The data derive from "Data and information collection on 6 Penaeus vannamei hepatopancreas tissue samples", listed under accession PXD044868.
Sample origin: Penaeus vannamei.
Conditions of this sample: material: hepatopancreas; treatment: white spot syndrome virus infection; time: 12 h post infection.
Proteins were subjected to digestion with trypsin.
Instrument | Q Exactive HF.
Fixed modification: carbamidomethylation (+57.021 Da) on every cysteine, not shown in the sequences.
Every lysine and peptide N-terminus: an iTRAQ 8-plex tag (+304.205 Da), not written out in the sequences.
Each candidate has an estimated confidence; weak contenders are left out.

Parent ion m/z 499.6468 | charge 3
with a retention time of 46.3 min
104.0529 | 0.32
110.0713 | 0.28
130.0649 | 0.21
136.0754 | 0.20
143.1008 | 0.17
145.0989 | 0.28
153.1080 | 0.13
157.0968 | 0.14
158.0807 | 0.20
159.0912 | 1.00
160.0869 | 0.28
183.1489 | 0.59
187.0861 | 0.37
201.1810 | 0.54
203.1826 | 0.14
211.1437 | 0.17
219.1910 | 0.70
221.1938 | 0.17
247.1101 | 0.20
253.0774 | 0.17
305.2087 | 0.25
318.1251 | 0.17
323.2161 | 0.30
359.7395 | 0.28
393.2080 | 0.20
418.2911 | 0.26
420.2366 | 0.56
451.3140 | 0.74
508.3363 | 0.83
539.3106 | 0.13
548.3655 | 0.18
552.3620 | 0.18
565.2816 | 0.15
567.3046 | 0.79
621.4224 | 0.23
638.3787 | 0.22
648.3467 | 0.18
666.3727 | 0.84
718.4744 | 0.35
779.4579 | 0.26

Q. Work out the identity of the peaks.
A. 451.3140: y1 +K; 508.3363: y2 +G; 621.4224: y3 +I; 718.4744: y4 +P; 359.7395: y4++; 420.2366: b1 +D; 567.3046: b2 +F; 666.3727: b3 +V; 779.4579: b4 +L; 539.3106: a2; 638.3787: a3; 305.2087: intact tag

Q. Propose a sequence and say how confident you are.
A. DFVLPIGK (prob. 0.99)

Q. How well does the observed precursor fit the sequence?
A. Calculated m/z: 499.6481; error: -2.5 ppm.

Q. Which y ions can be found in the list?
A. y1, y2, y3 and y4.

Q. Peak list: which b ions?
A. b1, b2, b3 and b4.

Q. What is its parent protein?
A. Pyruvate dehydrogenase E1 component subunit beta (C7M84_014580, A0A3R7PI62), residues 210 to 217.